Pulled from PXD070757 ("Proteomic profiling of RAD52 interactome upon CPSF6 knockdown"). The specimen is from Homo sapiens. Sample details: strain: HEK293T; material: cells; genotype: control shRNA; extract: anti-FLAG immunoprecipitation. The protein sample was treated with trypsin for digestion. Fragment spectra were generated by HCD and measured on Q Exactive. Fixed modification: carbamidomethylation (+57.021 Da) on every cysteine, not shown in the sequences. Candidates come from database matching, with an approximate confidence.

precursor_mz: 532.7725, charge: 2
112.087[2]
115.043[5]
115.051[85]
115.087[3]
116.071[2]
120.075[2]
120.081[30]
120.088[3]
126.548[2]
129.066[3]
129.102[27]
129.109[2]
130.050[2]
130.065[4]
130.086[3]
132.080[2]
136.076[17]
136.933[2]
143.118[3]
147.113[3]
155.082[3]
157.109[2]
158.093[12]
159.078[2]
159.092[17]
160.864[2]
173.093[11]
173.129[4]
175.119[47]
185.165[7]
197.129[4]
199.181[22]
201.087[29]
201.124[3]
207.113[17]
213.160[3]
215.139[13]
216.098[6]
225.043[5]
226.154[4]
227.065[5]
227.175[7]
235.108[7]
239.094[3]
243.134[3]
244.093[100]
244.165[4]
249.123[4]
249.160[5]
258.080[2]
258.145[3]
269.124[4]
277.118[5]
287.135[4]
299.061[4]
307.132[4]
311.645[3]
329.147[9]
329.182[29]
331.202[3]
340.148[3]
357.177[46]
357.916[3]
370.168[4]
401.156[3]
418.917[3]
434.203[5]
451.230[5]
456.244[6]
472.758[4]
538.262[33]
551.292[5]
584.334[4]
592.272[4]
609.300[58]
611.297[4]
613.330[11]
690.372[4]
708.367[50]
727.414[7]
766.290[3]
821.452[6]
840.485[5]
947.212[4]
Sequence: [Carbamyl]-AEIEFAVSR
Posterior probability: 0.40
Neutral mass: 1063.530 Da
Fragment assignments: {"112.087": "immonium R-NH3", "115.051": "b1", "120.081": "immonium F", "157.109": "y1-H2O", "158.093": "y1-NH3", "175.119": "y1", "215.139": "int EI-CO", "216.098": "a2", "243.134": "int EI", "244.093": "b2", "249.123": "int EF-CO", "258.145": "int AVS", "277.118": "int EF", "329.182": "a3", "357.177": "b3", "708.367": "y6", "821.452": "y7"}